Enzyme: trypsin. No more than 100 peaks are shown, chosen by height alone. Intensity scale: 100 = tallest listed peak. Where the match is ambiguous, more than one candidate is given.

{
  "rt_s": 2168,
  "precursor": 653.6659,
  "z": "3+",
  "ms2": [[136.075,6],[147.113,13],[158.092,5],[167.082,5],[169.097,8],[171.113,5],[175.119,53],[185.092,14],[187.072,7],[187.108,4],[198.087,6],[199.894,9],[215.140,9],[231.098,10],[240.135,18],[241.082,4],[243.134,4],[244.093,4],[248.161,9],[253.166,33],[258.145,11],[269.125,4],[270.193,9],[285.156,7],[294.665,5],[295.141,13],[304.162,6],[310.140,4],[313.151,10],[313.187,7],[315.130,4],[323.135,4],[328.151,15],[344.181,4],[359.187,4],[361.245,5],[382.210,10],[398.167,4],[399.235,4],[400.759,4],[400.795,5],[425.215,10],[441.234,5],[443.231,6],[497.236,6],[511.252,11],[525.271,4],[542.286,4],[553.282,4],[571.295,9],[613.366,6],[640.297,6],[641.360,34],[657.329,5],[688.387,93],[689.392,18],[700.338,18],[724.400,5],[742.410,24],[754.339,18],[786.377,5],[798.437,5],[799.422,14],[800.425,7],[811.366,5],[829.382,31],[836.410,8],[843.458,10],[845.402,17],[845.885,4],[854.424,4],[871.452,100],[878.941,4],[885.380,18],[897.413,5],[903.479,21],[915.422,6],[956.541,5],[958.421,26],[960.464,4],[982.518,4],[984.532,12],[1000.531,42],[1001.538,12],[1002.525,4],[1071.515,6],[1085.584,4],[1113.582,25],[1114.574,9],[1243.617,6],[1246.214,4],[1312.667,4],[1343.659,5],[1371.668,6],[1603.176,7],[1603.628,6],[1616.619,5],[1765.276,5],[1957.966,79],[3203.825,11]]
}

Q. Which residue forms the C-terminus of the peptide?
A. R (arginine).

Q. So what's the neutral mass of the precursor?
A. Result 1957.976 Da; calc: (m/z − 1.00728) × 3.

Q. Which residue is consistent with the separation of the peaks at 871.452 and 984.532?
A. Delta = 113.080; match: leucine or isoleucine (L/I) (residue mass 113.084).

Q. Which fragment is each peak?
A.
- 158.092: y1-NH3
- 175.119: y1
- 253.166: b2-NH3
- 270.193: b2
- 294.665: y4(2+)
- 304.162: y2
- 344.181: LET internal
- 359.187: y5(2+)
- 382.210: b3-NH3
- 399.235: b3
- 443.231: y3-NH3
- 571.295: y4-NH3
- 613.366: a5
- 641.360: b5
- 700.338: y5-NH3
- 724.400: b6-H2O
- 742.410: b6
- 829.382: y6-NH3
- 843.458: a7
- 845.402: y13(2+)
- 854.424: b7-NH3
- 871.452: b7
- 956.541: a8
- 958.421: y7-NH3
- 984.532: b8
- 1071.515: y8-NH3
- 1085.584: a9
- 1113.582: b9
- 1371.668: b11

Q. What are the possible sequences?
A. IRELETELEEEQRER
Estimated confidence: 0.99

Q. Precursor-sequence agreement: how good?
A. Calculation gives m/z 653.6641, hence an error of +2.7 ppm.

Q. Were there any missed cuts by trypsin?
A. Count: 2. Location: after R2 and R13.

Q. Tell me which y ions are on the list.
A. y1, y2, y4, y5 and y13.